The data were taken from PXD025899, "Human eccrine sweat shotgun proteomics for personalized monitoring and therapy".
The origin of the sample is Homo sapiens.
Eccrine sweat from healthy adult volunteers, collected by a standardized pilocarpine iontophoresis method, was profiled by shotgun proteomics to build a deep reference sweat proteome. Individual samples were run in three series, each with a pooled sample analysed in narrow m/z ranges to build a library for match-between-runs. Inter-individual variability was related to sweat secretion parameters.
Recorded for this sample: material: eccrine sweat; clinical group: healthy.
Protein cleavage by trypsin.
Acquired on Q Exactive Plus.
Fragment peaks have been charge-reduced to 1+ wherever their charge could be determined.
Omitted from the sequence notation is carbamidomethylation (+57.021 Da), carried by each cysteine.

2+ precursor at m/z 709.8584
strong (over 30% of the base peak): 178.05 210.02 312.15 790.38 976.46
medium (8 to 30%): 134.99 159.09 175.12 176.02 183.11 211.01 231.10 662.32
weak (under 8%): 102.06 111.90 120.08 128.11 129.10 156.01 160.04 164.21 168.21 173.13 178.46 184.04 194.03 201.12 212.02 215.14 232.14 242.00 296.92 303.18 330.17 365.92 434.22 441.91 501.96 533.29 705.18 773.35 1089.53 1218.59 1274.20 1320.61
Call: VTEIWQEVMQR 99%
Modified residues: none | Elemental formula: C62H99N17O19S | Calculated mass: 1417.7024 Da | Precursor error: -0.1 ppm | Intensity explained: 51% | Backbone bonds with an ion: 9 of 10 | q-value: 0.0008 | Precursor neutral mass: 1417.702 Da
Assignments: 976.46: y7; 312.15: b3-18; 790.38: y6; 662.32: y5; 183.11: b2-18; 175.12: y1; 231.10: int. TE; 159.09: Imm-W; 1089.53: y8; 173.13: a2; 1218.59: y9; 201.12: b2; 434.22: y3; 533.29: y4; 330.17: b3; 773.35: y6-17; 303.18: y2; 102.06: Imm-E